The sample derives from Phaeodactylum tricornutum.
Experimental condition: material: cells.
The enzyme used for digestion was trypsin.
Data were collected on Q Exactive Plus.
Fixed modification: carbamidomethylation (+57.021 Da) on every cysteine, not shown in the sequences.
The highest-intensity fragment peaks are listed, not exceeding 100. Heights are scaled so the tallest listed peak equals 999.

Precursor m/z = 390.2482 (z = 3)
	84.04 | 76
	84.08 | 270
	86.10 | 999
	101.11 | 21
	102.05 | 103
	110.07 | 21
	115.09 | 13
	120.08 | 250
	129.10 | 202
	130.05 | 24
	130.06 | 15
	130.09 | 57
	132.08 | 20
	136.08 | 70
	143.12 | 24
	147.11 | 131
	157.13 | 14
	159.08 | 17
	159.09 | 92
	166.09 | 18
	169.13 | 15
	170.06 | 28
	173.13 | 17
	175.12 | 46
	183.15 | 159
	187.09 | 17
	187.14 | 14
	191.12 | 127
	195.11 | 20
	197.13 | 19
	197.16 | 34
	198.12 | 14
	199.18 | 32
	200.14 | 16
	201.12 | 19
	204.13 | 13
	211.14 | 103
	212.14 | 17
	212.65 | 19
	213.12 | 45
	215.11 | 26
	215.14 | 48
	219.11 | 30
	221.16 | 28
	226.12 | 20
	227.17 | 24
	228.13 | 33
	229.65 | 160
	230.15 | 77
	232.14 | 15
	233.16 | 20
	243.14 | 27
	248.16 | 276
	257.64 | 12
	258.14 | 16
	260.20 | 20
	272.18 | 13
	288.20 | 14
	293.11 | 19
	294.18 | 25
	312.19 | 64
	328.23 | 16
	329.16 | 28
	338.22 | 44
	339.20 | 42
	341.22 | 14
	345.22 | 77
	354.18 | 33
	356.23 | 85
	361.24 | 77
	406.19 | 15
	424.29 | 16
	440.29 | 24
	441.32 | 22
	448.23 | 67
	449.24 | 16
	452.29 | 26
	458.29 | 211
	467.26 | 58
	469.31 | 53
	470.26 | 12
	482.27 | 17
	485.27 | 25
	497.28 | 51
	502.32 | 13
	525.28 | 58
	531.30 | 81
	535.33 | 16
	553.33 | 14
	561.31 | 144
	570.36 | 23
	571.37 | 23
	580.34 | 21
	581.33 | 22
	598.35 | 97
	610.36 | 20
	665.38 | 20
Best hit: KNLIELPITK [0.99]
PTMs: none; Chemical formula: C54H97N13O15; Calculated mass: 1167.7227 Da; Precursor error: +0.1 ppm; Cleavages seen: 8 of 9; From protein: Small ribosomal subunit protein uS5c (rps5, A0T0J5); Stretches of unproven order: K1-N2
Explained peaks: 147.11 y1 | 248.16 y2 | 361.24 y3 | 458.29 y4 | 229.65 y4 2+ | 571.37 y5 | 243.14 b2 | 356.23 b3 | 469.31 b4 | 598.35 b5 | 129.10 y1-H2O | 130.09 y1-NH3 | 230.15 y2-H2O | 226.12 b2-NH3 | 338.22 b3-H2O | 339.20 b3-NH3 | 452.29 b4-NH3 | 580.34 b5-H2O | 581.33 b5-NH3 | 101.11 a1 | 328.23 a3 | 441.32 a4 | 570.36 a5 | 183.15 int. LP-CO | 187.14 int. IT-CO | 197.13 int. IT-H2O | 199.18 int. LI-CO | 200.14 int. NL-CO | 211.14 int. LP | 215.14 int. IT | 227.17 int. LI | 228.13 int. NL | 294.18 int. PIT-H2O | 312.19 int. PIT | 341.22 int. NLI | 470.26 int. NLIE | 84.04 immonium E-H2O | 84.08 immonium K-NH3 | 86.10 immonium L/I | 102.05 immonium E